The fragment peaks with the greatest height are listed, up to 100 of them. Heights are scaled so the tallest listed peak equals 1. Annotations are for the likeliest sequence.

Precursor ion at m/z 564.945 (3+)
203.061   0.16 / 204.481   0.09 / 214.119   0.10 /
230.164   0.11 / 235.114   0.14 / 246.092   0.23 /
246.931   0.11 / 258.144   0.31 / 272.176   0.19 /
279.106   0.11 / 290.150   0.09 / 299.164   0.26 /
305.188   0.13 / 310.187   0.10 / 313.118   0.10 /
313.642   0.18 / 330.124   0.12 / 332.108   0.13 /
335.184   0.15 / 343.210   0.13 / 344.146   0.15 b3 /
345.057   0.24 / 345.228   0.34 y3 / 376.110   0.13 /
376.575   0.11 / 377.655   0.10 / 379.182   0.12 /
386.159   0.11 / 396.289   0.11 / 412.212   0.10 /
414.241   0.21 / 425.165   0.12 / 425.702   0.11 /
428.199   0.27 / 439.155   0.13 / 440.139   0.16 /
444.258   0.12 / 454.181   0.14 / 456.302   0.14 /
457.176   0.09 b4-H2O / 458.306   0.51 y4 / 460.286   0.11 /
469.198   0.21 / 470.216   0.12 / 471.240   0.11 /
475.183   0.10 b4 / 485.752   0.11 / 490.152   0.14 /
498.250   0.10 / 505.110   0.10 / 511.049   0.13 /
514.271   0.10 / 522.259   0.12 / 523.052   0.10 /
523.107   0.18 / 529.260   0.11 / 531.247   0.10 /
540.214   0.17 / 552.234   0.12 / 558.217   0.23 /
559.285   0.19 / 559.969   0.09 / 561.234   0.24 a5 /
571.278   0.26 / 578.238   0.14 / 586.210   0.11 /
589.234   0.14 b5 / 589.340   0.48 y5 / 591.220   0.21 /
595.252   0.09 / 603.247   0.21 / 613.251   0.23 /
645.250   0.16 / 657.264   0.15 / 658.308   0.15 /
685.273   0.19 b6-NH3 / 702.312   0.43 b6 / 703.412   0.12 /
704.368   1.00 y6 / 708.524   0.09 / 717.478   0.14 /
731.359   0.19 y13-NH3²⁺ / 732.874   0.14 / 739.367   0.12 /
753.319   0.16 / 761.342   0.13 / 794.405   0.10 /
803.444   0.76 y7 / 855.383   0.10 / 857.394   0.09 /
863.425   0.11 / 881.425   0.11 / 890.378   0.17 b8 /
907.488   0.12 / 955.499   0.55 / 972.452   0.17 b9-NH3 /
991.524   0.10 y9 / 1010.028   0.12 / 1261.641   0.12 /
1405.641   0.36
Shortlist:
* VDEMNISTVDMILGR 0.99
Elemental formula: C70H121N19O25S2; Bond coverage: 9 of 14; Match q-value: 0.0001; Protein: All-trans-retinol dehydrogenase [NAD(+)] ADH4 (Adh4, Q64563); Organism: Rattus norvegicus

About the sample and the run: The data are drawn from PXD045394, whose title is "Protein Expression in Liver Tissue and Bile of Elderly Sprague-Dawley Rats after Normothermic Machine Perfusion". Material from Rattus norvegicus was analysed. Sample conditions: strain: Sprague-Dawley; material: liver tissue. Proteins were cut into peptides with trypsin. The spectra were recorded on impact II.